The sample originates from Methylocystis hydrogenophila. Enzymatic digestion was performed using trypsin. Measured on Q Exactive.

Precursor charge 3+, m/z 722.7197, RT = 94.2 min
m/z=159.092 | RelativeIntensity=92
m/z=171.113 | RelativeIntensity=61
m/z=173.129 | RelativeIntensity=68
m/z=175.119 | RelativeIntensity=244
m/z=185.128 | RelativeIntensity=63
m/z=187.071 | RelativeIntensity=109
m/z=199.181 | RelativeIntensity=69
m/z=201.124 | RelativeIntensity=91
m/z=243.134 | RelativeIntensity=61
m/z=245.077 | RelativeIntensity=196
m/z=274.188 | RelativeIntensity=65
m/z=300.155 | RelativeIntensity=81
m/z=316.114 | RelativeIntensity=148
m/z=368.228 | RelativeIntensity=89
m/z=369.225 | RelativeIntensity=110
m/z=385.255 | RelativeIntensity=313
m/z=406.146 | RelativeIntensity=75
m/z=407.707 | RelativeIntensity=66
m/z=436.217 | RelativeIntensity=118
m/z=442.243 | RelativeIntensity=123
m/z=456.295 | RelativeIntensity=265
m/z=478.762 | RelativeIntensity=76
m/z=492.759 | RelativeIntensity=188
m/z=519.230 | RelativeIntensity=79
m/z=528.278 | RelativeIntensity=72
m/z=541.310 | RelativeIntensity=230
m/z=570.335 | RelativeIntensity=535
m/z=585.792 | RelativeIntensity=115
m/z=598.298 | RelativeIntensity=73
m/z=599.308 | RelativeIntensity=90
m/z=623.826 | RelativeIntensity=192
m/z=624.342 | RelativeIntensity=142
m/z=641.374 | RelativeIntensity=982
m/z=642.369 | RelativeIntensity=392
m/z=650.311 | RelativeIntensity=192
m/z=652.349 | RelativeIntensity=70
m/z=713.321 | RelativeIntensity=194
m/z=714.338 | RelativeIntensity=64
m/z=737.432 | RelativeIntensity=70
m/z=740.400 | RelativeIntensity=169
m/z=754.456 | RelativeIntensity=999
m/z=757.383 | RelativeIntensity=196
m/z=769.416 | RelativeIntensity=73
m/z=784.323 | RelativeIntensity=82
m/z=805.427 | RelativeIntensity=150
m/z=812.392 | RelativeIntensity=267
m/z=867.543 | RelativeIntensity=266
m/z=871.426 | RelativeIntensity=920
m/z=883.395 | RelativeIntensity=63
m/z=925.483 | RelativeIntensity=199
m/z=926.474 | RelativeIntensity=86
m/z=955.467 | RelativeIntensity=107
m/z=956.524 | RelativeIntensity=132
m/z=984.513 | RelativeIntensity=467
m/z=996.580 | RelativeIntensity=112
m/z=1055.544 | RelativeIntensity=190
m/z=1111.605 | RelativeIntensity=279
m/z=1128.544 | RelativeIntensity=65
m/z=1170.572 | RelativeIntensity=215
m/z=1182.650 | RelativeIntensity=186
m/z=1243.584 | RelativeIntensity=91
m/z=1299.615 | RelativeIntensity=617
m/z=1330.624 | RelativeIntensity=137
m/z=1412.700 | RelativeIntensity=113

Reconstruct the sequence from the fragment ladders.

The 3+ precursor ion, m/z 722.7197, has neutral mass 2165.137 Da.

Start at 19.018 (water plus a proton) and follow the y series from the C-terminus:
y1 175.119: +156.101 = R
y3 385.255: +210.136 = maybe L/I + P; order not shown
y4 456.295: +71.040 = A
y5 570.335: +114.040 = N
y6 641.374: +71.039 = A
y7 754.456: +113.082 = L/I
y8 867.543: +113.087 = L/I
y9 996.580: +129.037 = E
y10 1111.605: +115.025 = D
y11 1182.650: +71.045 = A
Delta (MH+ - last y): 983.49 = an unassigned stretch

Stepping through the b ions from the N-terminus, beginning from a proton (1.007):
b(n) 442.243: +441.236 = an unassigned stretch
b(n) 541.310: +99.067 = V
b(n) 757.383: +216.073 = maybe D + T, or E + S; order not shown
b(n) 871.426: +114.043 = tentatively N, or G + G
b(n) 984.513: +113.087 = L/I
b(n) 1055.544: +71.031 = A
b(n) 1170.572: +115.028 = D
b(n) 1299.615: +129.043 = E
b(n) 1412.700: +113.085 = L/I

The steps fix <gap 441.236>V<gap 216.073><gap 114.043>LADELLANA<gap 210.136>R, where a mass stands for residues that they leave open. Any L could be I.

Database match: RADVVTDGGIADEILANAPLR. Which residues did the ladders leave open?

441.236: RADV, 441.234 by calculation
216.073: TD, 216.075 by calculation
114.043: GG, 114.043 by calculation
210.136: PL, 210.137 by calculation
Calculated mass 2165.144 Da; observed 2165.137 Da.

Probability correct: 99%
Ions assigned:
mz,ion
754.456,y7
641.374,y6
871.426,b9
1299.615,b13
570.335,y5
984.513,b10
385.255,y3
1111.605,y10
867.543,y8
456.295,y4
175.119,y1
541.310,b5
1170.572,b12
757.383,b7
245.077,internal DE
650.311,b13^2
1055.544,b11
492.759,b10^2
1182.650,y11
316.114,internal ADE
624.342,b6-18
442.243,b4
436.217,b9^2
585.792,b12^2
1412.700,b14
996.580,y9
187.071,internal AD
201.124,internal VT
368.228,y3-17
300.155,internal IAD
528.278,b11^2
737.432,y7-17
173.129,internal VT-28
407.707,b8^2
185.128,internal IA
171.113,internal GI
243.134,internal EI